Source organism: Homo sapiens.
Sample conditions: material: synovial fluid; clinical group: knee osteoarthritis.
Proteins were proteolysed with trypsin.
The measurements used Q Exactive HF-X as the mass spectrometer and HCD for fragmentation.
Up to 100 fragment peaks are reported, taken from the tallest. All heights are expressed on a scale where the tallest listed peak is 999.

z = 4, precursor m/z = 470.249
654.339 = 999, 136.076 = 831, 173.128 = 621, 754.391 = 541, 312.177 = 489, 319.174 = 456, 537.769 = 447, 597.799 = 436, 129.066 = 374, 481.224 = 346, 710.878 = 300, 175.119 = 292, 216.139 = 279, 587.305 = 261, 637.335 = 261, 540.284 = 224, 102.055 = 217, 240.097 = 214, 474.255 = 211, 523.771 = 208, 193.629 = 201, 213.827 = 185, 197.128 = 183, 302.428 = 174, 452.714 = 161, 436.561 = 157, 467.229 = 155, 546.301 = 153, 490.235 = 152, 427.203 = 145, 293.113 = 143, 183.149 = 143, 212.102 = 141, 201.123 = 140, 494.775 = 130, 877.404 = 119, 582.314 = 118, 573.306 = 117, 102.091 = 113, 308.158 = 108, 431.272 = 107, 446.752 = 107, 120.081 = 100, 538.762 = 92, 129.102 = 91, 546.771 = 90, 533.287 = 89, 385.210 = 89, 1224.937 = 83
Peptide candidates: {"EQLSLLDRFTEDAK[+57.0215]R": 0.75, "something unlisted": 0.25}
Neutral mass: 1876.967 Da
Matched peaks:
mz,ion
102.055,a1
120.081,imm F
175.119,y1
216.139,y3(2+)
240.097,b2-H2O
431.272,y3
436.561,y10(3+)
474.255,y11(3+)
540.284,y8(2+)
546.301,y4
597.799,y9(2+)
654.339,y10(2+)
710.878,y11(2+)
754.391,y12(2+)